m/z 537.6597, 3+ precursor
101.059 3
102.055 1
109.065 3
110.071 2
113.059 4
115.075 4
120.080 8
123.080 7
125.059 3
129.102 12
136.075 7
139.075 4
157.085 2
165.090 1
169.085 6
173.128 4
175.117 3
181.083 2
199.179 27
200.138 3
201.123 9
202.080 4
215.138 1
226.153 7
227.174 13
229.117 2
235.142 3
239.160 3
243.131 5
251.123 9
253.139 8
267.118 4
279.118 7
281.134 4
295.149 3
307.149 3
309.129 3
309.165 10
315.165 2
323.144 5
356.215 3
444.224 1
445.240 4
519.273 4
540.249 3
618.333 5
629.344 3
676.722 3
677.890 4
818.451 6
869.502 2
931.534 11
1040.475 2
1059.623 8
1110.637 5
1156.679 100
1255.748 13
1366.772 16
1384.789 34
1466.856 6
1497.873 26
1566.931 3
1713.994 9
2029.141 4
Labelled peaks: [(175.117, "y1 +R"), (519.273, "y4 +C[Carbamidomethyl]AL"), (618.333, "y5 +V"), (818.451, "y6 +K[Lactyl]"), (931.534, "y7 +L"), (1059.623, "y8 +K"), (1156.679, "y9 +P"), (1255.748, "y10 +V"), (1384.789, "y11 +E"), (1497.873, "y12 +L"), (227.174, "b2 +IL"), (356.215, "b3 +E"), (1366.772, "y11-H2O"), (199.179, "a2"), (201.123, "internal EV-CO"), (215.138, "internal LE-CO"), (226.153, "internal PK"), (229.117, "internal EV"), (243.131, "internal LE"), (444.224, "internal VC[Carbamidomethyl]AL"), (102.055, "Imm-E")]
Best candidate: ILEVPKLK[Lactyl]VC[Carbamidomethyl]ALR, 0.75
Precursor neutral mass: 1609.957 Da

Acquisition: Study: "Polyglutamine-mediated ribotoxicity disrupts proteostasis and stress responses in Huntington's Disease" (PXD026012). Organisms in this study: Homo sapiens and Mus musculus. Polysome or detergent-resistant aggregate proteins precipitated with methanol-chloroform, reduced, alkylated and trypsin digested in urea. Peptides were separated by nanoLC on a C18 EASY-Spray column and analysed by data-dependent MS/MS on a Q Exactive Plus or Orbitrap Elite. Sample details: method: HCD, Orbitrap MS/MS peak list (MaxQuant). The digestion used trypsin. These are deconvoluted peaks, so an ion of higher charge, the precursor included, can appear at its 1+ m/z.